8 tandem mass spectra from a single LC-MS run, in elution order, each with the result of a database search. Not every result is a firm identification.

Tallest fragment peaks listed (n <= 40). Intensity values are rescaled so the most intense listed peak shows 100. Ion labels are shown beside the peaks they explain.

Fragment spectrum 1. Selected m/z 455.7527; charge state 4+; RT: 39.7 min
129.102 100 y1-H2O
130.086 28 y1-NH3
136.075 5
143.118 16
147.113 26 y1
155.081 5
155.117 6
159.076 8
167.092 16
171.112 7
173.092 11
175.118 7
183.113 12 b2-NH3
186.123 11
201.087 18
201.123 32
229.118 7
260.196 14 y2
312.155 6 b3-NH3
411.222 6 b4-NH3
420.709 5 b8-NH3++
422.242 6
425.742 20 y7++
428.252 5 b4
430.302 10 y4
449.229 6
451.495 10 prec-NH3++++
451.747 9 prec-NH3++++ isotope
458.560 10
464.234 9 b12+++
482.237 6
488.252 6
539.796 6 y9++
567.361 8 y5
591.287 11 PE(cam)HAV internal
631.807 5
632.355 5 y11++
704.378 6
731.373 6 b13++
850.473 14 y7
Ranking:
  KAEVEGKDLPE(cam)HAVLK: 0.70

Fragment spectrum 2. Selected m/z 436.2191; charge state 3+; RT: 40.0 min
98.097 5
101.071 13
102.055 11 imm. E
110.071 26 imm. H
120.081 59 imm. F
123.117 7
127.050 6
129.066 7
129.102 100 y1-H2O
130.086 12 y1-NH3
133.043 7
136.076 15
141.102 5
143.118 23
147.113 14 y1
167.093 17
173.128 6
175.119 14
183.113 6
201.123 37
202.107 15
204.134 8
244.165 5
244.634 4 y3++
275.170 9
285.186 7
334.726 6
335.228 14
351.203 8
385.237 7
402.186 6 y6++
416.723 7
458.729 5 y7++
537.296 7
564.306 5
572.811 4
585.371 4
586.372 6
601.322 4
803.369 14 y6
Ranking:
  FKDLGEEH(cam)FK: 0.20
  FKDLGE(cam)EHFK: 0.05
  FKDLGEE(cam)HFK: 0.05

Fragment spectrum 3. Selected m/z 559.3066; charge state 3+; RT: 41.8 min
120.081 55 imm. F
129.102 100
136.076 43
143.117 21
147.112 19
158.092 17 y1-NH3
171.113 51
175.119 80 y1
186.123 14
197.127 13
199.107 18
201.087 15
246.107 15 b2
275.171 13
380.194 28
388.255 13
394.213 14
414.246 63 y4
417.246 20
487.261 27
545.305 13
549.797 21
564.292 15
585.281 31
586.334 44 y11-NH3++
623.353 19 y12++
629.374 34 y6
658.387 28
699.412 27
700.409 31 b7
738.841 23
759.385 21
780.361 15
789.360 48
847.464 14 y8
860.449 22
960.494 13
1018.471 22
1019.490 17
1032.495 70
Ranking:
  (cam)-STGKGIVEFASKPAAR: 0.30

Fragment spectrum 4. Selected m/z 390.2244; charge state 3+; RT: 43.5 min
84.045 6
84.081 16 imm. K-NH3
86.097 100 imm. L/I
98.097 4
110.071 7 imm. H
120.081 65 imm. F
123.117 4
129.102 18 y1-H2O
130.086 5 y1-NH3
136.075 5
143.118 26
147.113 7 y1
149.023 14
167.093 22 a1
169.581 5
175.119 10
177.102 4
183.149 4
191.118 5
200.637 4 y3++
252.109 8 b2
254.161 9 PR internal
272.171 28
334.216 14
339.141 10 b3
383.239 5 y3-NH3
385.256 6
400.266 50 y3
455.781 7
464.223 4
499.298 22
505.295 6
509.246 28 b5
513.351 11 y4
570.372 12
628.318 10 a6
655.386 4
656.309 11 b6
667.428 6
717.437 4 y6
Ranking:
  H(cam)GSLGFLPRK: 0.50
  (cam)-HGSLGFLPRK: 0.20

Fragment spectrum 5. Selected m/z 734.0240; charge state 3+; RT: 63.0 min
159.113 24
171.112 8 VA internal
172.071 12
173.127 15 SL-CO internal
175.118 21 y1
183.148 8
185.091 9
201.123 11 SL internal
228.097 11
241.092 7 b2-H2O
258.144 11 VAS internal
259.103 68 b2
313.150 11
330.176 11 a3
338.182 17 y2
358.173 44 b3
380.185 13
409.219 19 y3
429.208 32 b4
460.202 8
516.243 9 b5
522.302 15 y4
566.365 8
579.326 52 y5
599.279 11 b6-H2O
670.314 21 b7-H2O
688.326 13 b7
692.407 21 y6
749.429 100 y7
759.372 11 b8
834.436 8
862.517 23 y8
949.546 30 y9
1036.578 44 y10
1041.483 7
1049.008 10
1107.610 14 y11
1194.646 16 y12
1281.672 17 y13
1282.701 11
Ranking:
  (cam)-SNVASTAAC(cam)SSASSLGLGLAYR: 0.75

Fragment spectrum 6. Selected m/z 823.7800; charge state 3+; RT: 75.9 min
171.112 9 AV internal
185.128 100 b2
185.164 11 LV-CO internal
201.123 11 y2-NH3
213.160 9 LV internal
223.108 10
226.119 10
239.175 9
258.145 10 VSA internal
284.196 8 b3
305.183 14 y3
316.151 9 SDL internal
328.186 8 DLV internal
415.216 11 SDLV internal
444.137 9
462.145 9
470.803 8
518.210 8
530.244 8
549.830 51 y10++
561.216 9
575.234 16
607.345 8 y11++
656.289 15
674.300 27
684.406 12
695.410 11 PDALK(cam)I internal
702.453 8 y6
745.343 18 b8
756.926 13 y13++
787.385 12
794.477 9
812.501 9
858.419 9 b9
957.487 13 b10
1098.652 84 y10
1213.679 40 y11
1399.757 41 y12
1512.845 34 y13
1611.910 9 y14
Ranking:
  IAVGSDSDLVIWDPDALK(cam)IVSAK: 0.35

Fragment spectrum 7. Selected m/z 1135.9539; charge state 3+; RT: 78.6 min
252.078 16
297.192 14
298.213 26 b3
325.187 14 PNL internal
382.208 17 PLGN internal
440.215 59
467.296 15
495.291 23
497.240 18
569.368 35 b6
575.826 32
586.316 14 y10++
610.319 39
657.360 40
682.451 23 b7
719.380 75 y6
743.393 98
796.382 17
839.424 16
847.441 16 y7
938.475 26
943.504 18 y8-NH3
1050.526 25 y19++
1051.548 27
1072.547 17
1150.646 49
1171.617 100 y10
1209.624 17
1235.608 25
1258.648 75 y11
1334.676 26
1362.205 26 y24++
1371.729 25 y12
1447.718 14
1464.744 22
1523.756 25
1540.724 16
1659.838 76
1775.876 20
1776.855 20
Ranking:
  ALLITGIPERLQQADIEATLSPNLQPLGNYR with an M+1 precursor: 0.90

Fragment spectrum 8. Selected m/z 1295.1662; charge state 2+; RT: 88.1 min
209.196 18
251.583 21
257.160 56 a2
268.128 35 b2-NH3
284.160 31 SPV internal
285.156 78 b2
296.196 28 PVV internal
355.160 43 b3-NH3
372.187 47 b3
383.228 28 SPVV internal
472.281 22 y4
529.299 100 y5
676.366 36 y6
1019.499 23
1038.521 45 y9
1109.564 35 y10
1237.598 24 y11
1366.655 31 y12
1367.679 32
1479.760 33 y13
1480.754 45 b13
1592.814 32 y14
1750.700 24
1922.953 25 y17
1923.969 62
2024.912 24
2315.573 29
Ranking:
  (cam)-NLSPVVSNELLEQAFSQFGPVEK: 0.45

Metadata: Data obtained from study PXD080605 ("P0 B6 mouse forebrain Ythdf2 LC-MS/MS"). Organism(s): Mus musculus. Experimental condition: strain: C57BL/6; material: forebrain; time: postnatal day 0; genotype: wild type; treatment: Ythdf2 antibody pull-down; extract: co-immunoprecipitation, in-gel digest. Protease for the digest: trypsin. Instrument: Q Exactive Plus (fragmentation by HCD).